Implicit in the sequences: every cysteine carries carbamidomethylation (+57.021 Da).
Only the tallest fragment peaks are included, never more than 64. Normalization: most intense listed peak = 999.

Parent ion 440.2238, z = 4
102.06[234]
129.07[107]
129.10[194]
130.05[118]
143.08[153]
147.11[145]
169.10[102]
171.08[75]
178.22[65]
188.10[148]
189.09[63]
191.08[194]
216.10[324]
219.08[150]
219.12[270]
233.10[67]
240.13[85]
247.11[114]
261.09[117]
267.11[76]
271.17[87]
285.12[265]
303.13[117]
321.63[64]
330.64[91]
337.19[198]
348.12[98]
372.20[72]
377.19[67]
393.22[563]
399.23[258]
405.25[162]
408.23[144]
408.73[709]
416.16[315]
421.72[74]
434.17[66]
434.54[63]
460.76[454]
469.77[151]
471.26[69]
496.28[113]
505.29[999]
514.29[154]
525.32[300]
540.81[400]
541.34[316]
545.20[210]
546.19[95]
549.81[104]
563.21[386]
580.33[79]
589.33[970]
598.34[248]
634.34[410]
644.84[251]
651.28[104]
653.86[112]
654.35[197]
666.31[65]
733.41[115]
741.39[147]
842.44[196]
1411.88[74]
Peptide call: NTSMEPAAETGKPPTVK - 99%
Modifications: none
Elemental formula: C74H124N20O27S
Precursor error: -0.3 ppm
Intensity explained: 60%
Observed mass: 1756.866 Da
Order not fixed by the main ion series: N1-T2, A8-K12, P13-V16
Identified fragments: 147.11 y1; 541.34 y5; 271.17 y5^2+; 514.29 y10^2+; 549.81 y11^2+; 598.34 y12^2+; 399.23 y12^3+; 216.10 b2; 303.13 b3; 434.17 b4; 563.21 b5; 129.10 y1-H2O; 405.25 y8-H2O^2+; 469.77 y9-H2O^2+; 505.29 y10-H2O^2+; 540.81 y11-H2O^2+; 589.33 y12-H2O^2+; 653.86 y13-H2O^2+; 654.35 y13-NH3^2+; 285.12 b3-H2O; 416.16 b4-H2O; 545.20 b5-H2O; 546.19 b5-NH3; 188.10 a2; 143.08 internal AA; 169.10 internal PA; 171.08 internal TS-H2O; 189.09 internal TS; 191.08 internal SM-CO; 219.08 internal SM; 233.10 internal ME-CO; 240.13 internal PAA; 261.09 internal ME; 348.12 internal SME; 102.06 imm. E

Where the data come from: Recorded for this sample: run type: standard. Fragmentation was done with HCD. The peptides are synthetic standards.